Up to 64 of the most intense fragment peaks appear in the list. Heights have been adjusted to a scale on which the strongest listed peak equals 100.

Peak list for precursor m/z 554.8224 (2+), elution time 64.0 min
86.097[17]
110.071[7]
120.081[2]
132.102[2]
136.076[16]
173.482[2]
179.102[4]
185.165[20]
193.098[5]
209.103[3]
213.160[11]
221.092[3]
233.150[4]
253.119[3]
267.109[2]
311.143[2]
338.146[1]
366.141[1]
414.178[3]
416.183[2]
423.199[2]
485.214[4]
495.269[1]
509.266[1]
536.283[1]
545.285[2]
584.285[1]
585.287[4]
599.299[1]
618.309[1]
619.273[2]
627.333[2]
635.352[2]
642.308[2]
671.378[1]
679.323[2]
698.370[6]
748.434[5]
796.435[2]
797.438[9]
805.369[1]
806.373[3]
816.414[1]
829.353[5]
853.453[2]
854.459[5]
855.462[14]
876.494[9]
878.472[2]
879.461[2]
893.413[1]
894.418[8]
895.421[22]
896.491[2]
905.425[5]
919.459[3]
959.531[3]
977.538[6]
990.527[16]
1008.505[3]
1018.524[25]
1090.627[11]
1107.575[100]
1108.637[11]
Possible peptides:
* VIIDHGLQTL, very strong
PTMs: none | Calculated mass: 1107.6288 Da | Share of listed intensity explained: 24% | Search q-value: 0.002 | Measured neutral mass: 1107.630 Da | Residues the ladder does not order: V1-I2, I3-G6
Peak labels:
132.102	y1
233.150	y2
896.491	y8
213.160	b2
635.352	b6
748.434	b7
876.494	b8
977.538	b9
878.472	y8-H2O
879.461	y8-NH3
959.531	b9-H2O
185.165	a2
1108.637	precursor
423.199	int. IDHG
86.097	Imm-L/I
110.071	Imm-H

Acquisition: The origin of the sample is Homo sapiens. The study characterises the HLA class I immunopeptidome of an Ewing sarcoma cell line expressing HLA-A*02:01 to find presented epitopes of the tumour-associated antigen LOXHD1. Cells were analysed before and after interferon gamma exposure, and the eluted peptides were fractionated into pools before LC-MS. Sample details: run type: fraction series; strain: SK-N-MC expressing HLA-A*02:01; material: cells; health: Ewing sarcoma; treatment: untreated; extract: HLA class I peptides (bb7.2 immunoprecipitation); fraction: 1. Digestion: none; peptides measured without protease treatment. What were the spectra measured on? Orbitrap Fusion.